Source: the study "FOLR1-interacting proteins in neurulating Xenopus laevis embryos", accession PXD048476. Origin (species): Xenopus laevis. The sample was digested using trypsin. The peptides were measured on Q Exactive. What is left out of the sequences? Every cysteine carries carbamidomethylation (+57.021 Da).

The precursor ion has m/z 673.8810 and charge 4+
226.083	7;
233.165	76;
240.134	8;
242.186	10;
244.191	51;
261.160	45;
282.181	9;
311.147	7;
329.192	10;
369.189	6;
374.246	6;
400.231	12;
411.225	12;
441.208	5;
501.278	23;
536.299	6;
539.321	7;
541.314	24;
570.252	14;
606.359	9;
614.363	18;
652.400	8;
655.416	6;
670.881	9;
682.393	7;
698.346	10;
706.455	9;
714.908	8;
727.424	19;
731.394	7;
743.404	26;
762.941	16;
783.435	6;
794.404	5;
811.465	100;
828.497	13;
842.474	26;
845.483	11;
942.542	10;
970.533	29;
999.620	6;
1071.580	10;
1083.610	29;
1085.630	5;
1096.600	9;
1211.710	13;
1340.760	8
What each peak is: 329.19 y3 +GPR, 400.23 y4 +A, 501.28 y5 +T, 614.36 y6 +I, 743.40 y7 +E, 842.47 y8 +V, 970.53 y9 +Q, 1083.61 y10 +L, 1211.71 y11 +K, 606.36 y11^2, 1340.76 y12 +E, 670.88 y12^2, 727.42 y13^2 +I, 762.94 y14^2 +A, 811.47 y15^2 +P, 541.31 y15^3, 261.16 b2 +FL, 374.25 b3 +L, 828.50 b7, 942.54 b8 +N, 1071.58 b9 +E, 536.30 b9^2, 233.17 a2, 242.19 int(LK), 282.18 int(PAI), 411.23 int(EPAI), 441.21 int(PTQN), 539.32 int(PAIEK), 570.25 int(PTQNE), 652.40 int(PAIEKL)
Assignment: FLLKPTQNEPAIEKLQVEITAGPR
Certainty: 0.99
Share of listed intensity explained: 78%
Bond coverage: 17 of 23
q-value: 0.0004